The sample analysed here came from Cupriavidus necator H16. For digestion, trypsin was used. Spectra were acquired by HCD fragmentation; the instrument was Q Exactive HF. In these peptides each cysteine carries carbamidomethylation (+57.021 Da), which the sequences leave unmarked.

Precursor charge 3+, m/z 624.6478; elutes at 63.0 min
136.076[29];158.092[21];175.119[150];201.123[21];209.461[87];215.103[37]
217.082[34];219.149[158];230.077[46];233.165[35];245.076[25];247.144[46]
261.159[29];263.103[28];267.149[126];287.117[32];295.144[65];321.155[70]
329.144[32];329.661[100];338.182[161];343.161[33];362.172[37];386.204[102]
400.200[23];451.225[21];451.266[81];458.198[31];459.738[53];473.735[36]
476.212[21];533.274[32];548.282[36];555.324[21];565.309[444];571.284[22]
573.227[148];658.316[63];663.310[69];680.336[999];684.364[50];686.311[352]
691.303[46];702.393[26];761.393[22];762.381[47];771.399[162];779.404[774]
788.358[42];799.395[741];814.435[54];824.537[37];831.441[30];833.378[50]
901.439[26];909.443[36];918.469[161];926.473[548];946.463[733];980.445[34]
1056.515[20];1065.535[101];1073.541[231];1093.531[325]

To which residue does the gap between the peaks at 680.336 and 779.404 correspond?
The interval measures 99.068 and matches valine (V), residue mass 99.068.

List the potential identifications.
DEGRDILFFVDNIYR
P(correct): 0.99

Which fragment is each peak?
680.336 y_5 | 779.404 y_6 | 799.395 b_7 | 946.463 b_8 | 926.473 y_7 | 565.309 y_4 | 686.311 b_6 | 1093.531 b_9 | 1073.541 y_8 | 771.399 a_7 | 338.182 y_2 | 918.469 a_8 | 219.149 int. FV-CO | 175.119 y_1 | 573.227 b_5 | 267.149 int. FF-CO | 1065.535 a_9 | 451.266 y_3 | 321.155 y_2-NH3 | 663.310 y_5-NH3 | 295.144 int. FF | 658.316 a_6 | 814.435 y_13(2+) | 762.381 y_6-NH3 | 247.144 int. FV | 230.077 int. DN | 362.172 int. FVD | 215.103 int. VD | 473.735 b_8(2+) | 909.443 y_7-NH3 | 548.282 y_4-NH3 | 233.165 int. LF-CO | 217.082 a_2 | 343.161 int. DNI | 329.144 int. VDN | 287.117 b_5(2+) | 458.198 b_4 | 136.076 immonium Y | 261.159 int. LF | 245.076 b_2 | 400.200 b_7(2+) | 761.393 y_6-H2O | 158.092 y_1-NH3 | 476.212 int. FVDN | 1056.515 y_8-NH3

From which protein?
ATP synthase subunit beta (atpD, Q0K5M7), residues 239 to 253.

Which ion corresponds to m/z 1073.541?
At m/z 1073.541: y_8, corresponding to the last 8 residues (FFVDNIYR), charge 1+.